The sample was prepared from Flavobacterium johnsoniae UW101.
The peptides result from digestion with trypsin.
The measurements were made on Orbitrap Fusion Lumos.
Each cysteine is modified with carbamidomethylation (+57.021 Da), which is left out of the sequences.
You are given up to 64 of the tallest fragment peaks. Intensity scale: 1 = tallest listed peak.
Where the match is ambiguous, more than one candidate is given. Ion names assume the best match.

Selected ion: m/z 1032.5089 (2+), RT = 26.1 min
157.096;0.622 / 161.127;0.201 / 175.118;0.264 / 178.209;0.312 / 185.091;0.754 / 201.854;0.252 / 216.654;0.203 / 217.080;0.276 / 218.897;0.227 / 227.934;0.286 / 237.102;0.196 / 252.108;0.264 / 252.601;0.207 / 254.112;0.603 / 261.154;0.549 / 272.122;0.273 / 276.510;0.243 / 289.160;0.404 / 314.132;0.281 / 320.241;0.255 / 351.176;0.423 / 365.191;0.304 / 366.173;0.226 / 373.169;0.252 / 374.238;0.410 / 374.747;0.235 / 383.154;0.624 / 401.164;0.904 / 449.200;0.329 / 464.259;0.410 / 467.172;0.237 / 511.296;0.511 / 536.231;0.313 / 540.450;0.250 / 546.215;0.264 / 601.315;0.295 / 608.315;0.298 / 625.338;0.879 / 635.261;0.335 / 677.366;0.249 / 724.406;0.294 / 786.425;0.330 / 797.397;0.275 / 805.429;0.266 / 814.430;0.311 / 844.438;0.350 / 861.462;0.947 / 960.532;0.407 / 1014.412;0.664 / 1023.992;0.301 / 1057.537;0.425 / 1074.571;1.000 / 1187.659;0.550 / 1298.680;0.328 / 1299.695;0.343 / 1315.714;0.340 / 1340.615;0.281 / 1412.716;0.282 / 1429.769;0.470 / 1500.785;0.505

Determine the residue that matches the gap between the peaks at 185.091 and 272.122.
Here the gap is 87.031, a match for serine (S) with its residue mass of 87.032.

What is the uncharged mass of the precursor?
First m/z − 1.00728, then × 2: 2063.003 Da.

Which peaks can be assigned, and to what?
mz,ion
261.154,y(2)
374.238,y(3)
511.296,y(4)
625.338,y(5)
724.406,y(6)
861.462,y(7)
960.532,y(8)
1074.571,y(9)
1187.659,y(10)
1315.714,y(11)
1429.769,y(12)
1500.785,y(13)
185.091,b(2)
272.122,b(3)
401.164,b(4)
635.261,b(6)
1340.615,b(12)
608.315,y(5)-NH3
844.438,y(7)-NH3
1057.537,y(9)-NH3
1298.680,y(11)-NH3
1412.716,y(12)-NH3
254.112,b(3)-H2O
383.154,b(4)-H2O
546.215,b(5)-H2O
157.096,a(2)
373.169,a(4)
1023.992,precursor-NH3++
217.080,internal SE
252.108,internal NH
314.132,internal PSE
351.176,internal NVH
365.191,internal NHL
464.259,internal LNVH

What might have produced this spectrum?
#1 SPSEYANQLNVHVNHLNK | very strong, 99%

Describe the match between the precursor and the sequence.
Compared with the calculated m/z (1032.5165), the error amounts to -7.4 ppm.

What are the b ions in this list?
b2, b3, b4, b6 and b12.

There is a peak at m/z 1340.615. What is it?
The peak at m/z 1340.615 belongs to b(12), i.e. the first 12 residues (SPSEYANQLNVH), charge 1+.

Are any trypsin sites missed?
There are none.